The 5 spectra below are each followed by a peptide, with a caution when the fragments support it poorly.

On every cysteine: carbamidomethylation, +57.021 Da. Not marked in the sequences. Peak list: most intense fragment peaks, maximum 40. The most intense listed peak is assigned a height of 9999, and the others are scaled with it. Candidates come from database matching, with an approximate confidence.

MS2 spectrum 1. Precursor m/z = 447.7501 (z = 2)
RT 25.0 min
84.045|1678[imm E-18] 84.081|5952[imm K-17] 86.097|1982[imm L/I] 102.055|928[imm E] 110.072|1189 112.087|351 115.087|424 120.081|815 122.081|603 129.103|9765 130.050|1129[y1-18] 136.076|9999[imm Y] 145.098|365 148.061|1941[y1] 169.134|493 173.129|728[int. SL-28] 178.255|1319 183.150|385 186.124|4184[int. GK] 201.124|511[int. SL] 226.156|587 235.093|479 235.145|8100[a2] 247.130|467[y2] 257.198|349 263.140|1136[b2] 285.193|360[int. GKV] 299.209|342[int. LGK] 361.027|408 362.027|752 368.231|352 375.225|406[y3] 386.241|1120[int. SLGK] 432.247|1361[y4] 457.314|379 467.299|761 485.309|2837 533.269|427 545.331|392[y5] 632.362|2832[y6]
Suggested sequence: YVSLGKVE
Reliability: secure, 98%

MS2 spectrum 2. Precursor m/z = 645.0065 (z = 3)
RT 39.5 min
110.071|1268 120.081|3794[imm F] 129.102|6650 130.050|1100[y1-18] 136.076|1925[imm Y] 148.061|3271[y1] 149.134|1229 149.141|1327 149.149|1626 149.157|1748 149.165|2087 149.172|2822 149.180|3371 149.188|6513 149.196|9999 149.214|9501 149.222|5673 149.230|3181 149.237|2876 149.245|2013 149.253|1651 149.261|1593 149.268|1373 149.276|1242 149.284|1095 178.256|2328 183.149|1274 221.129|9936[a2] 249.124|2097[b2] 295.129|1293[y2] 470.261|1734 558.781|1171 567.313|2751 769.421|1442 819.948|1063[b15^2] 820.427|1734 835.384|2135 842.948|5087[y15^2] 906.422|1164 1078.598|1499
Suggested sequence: TFSGVYKKLTGKDVNFE
Reliability: uncertain, 60%

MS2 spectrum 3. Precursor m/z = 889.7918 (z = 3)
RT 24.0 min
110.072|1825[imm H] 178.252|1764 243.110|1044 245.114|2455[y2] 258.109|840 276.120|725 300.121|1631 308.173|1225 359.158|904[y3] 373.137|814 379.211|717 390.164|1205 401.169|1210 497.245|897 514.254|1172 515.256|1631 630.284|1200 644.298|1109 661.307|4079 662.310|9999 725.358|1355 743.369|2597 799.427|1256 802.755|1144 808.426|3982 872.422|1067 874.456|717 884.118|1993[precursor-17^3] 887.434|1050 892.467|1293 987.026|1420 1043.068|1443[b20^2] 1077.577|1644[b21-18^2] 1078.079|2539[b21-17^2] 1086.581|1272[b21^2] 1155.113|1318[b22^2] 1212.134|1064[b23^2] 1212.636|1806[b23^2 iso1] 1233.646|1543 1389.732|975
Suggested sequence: EKPGDRGKLARASGNYATVISHNPE
Reliability: uncertain, 60%

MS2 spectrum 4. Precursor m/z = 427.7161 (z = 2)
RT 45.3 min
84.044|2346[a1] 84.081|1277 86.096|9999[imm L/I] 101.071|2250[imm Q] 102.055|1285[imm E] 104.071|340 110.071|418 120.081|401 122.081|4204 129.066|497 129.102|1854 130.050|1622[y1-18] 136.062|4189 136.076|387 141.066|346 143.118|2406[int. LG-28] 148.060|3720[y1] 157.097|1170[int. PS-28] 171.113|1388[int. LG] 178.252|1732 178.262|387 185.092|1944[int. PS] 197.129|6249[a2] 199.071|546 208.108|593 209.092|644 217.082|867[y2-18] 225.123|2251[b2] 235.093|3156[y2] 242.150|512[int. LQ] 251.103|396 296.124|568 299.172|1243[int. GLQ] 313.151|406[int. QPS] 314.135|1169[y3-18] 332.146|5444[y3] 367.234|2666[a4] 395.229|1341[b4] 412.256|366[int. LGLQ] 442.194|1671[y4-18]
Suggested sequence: (pyro)-QLGLQPSE
Reliability: probable, 90%

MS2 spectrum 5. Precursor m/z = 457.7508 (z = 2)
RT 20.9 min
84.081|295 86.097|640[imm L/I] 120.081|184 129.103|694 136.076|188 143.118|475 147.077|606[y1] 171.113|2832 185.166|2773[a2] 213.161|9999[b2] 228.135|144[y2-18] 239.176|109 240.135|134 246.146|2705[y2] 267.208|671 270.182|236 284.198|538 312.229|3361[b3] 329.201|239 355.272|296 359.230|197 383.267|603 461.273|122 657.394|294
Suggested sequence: IVVGEGNVQ
Reliability: outside chance, 35%

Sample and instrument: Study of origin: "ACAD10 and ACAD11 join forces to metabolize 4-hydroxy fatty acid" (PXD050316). The specimen is from Homo sapiens. Sample conditions: material: cell lysate affinity pull-down; extract: anti-HA pull-down. Proteolysis: Glu-C. Precursors were fragmented using HCD; instrument: Orbitrap Fusion Lumos.